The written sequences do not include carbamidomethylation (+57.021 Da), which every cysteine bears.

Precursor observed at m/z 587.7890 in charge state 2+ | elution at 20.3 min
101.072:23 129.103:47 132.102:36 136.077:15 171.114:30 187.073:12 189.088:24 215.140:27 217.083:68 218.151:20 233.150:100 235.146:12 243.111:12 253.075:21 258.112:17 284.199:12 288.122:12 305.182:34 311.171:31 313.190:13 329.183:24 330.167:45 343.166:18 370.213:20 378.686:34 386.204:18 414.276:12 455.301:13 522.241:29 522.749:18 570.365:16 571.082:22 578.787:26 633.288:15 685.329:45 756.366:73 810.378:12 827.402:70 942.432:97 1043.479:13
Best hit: KGEQGGQAADTL
P(correct): 85%
Alternatives: anything else (15%)
Chemical formula: C47H79N15O20
Mass error: +0.7 ppm
Observed mass: 1173.563 Da
Termini: one end was not made by the enzyme
Order taken from the database: K1-Q7
Fragment ions:
mz,ion
101.072,immonium Q
132.102,y1
187.073,internal GE
189.088,internal DT-28
215.140,y2-18
217.083,internal DT
233.150,y2
243.111,internal QGG
288.122,internal ADT
330.167,y3-18
343.166,b7^2
378.686,b8^2
522.241,b11^2
578.787,p-18^2
685.329,b7
756.366,b8
810.378,b9-17
827.402,b9
942.432,b10
1043.479,b11

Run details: Sampled organism(s): Marchantia polymorpha. Digestion was done with trypsin. Spectra were recorded on Q Exactive using HCD fragmentation.